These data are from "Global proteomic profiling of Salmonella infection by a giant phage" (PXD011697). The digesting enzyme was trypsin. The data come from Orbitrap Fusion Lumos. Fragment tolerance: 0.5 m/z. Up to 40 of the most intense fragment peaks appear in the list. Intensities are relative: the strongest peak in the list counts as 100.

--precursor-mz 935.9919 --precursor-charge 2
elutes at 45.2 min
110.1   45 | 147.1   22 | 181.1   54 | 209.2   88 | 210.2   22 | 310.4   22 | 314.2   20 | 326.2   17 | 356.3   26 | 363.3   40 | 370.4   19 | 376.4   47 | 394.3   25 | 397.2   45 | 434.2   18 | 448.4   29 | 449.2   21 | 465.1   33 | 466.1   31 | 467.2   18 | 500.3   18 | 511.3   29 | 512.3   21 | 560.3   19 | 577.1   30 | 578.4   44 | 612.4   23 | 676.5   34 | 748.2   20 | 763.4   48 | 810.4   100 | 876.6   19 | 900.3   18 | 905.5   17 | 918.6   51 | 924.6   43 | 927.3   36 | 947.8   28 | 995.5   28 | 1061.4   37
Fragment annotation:
147.1,y1
181.1,a2
209.2,b2
310.4,y2
394.3,b3
397.2,y3
448.4,b4-NH3
511.3,y4
560.3,b5-H2O
578.4,b5
612.4,y5
763.4,b7
810.4,y7
876.6,b8
924.6,y8
927.3,p-H2O 2+
995.5,y9
Putative peptide: HAK[+57.0215]AINALANPTTNSYK
Assignment confidence: 0.75
Precursor neutral mass: 1869.969 Da